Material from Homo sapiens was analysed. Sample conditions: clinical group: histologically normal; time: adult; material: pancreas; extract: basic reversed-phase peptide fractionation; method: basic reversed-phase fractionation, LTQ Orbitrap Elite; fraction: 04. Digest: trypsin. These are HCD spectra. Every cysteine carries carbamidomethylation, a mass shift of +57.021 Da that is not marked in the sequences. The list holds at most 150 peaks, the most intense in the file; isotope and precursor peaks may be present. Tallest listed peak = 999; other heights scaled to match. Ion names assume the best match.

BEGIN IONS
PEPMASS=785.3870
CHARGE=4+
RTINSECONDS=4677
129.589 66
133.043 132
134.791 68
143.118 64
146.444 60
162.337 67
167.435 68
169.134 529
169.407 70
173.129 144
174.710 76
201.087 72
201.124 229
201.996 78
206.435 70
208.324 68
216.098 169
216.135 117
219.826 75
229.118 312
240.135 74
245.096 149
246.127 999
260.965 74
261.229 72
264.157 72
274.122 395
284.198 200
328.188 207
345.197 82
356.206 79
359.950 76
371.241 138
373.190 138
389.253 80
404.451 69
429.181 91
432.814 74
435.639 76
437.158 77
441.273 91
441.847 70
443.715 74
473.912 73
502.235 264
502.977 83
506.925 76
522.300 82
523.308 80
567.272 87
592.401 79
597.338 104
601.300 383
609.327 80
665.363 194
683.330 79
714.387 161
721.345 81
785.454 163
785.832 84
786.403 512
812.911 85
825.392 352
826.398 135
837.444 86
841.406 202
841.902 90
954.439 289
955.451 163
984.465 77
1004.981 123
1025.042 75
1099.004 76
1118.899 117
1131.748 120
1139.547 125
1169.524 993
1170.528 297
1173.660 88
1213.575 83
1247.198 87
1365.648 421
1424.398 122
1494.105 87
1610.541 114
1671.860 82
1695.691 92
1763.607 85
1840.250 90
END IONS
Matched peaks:
y3: 389.253
y5: 665.363
y6: 825.392
y7: 954.439
y9: 1169.524
y11: 1365.648
y11++: 683.330
y17++: 1004.981
b2: 274.122
b3: 373.190
b4: 502.235
b5: 601.300
b6: 714.387
y3-H2O: 371.241
a1: 133.043
a2: 246.127
a3: 345.197
int(IS-CO): 173.129
int(IS): 201.124
int(SQ): 216.098
int(SK): 216.135
int(VE): 229.118
int(PM[+15.9949]): 245.096
int(VEV): 328.188
int(PSPM[+15.9949]): 429.181
int(IVEV): 441.273
y6 isotope: 826.398
y9 isotope: 1170.528
Match: CIVEVISDTLSKPSPM[+15.9949]PVSQECFETLR
P(correct): 90%
Alternatives: n/a
Modified residues: oxidation on M16 | Mass error: +3.4 ppm | Share of listed intensity explained: 53% | From protein: Chromogranin-A (CHGA, P10645) | Position in protein: 35-61 | Order not fixed by the main ion series: C1-I2, S7-L10, S11-M16, P17-V18, S19-Q20, F23-E24, T25-R27